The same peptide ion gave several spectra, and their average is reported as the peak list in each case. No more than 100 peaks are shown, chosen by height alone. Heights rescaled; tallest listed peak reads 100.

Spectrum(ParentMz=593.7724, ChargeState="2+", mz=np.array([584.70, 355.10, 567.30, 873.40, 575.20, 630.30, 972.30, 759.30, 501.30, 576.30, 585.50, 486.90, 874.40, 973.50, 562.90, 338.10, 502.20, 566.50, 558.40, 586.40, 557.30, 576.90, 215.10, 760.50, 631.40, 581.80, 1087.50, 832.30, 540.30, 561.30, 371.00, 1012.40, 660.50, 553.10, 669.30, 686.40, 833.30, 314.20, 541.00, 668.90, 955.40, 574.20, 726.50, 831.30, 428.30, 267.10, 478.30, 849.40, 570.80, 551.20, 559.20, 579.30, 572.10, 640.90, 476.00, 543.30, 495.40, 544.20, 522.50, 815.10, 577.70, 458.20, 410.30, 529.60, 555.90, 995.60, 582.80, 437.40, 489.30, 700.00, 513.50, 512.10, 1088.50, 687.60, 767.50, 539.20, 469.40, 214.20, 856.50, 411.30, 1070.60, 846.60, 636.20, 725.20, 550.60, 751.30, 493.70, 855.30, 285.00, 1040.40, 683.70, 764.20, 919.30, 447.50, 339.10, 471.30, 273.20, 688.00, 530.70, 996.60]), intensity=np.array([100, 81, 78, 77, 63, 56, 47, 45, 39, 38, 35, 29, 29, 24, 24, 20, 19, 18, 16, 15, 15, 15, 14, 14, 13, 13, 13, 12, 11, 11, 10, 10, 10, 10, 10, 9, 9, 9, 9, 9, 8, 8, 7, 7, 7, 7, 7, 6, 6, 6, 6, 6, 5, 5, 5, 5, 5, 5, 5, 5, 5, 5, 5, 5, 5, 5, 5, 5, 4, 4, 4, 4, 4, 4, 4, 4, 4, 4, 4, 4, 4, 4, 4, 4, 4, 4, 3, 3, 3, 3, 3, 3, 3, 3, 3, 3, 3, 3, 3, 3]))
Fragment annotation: 338.10 y2, 501.30 y3, 630.30 y4, 759.30 y5, 873.40 y6, 972.30 y7, 486.90 y7++, 1087.50 y8, 215.10 b2, 314.20 b3, 428.30 b4, 557.30 b5, 686.40 b6, 849.40 b7, 1012.40 b8, 855.30 y6-H2O, 955.40 y7-NH3, 410.30 b4-H2O, 539.20 b5-H2O, 540.30 b5-NH3, 669.30 b6-NH3, 831.30 b7-H2O, 832.30 b7-NH3, 584.70 precursor-H2O++, 631.40 y4 iso1, 687.60 b6 iso1, 874.40 y6 iso1, 1088.50 y8 iso1
Best hit: VDVNEEYYR [0.99]
Modified residues: none; Monoisotopic mass: 1185.5302 Da; Bond coverage: 8 of 8; Protein: Cytochrome c oxidase assembly protein cox16, mitochondrial (cox16, Q9UTK1); Residues: 70-78; Species: Schizosaccharomyces pombe; Order not shown by the fragments: none

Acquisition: Material from Schizosaccharomyces pombe was analysed. Fragmentation type: CID. Low-resolution MS/MS; allow 0.5 m/z on fragment masses.